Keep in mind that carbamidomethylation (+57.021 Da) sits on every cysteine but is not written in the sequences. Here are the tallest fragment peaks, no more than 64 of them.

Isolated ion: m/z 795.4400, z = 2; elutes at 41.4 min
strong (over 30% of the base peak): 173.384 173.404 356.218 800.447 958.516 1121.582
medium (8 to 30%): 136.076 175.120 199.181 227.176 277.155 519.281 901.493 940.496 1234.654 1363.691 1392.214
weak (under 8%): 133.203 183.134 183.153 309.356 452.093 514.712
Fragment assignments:
175.120  y(1)
800.447  y(7)
901.493  y(8)
958.516  y(9)
1121.582  y(10)
1234.654  y(11)
1363.691  y(12)
227.176  b(2)
356.218  b(3)
940.496  y(9)-H2O
199.181  a(2)
277.155  internal LY
519.281  internal LELY
136.076  Y immonium
Proposed peptides:
1) LLELYGTPMANIVR: 0.99
Modifications: none; Chemical formula: C72H120N18O20S; Calculated mass: 1588.8647 Da; Error: +0.5 ppm; Bond coverage: 7 of 13; Organism: Ferrimicrobium acidiphilum; Residues whose order the peaks leave open: P8-V13

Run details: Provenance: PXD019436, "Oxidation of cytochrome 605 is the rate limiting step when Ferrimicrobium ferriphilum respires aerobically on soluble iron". Material from Ferrimicrobium acidiphilum DSM 19497 was analysed. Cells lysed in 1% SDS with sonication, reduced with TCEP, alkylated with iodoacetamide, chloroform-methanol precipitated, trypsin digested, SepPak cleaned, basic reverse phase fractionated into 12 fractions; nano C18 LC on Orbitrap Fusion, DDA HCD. Sample conditions: run type: fraction series; strain: DSM 19497; material: cells; fraction: basic reverse phase fraction 04. Enzyme: trypsin. Setup: Orbitrap Fusion, HCD.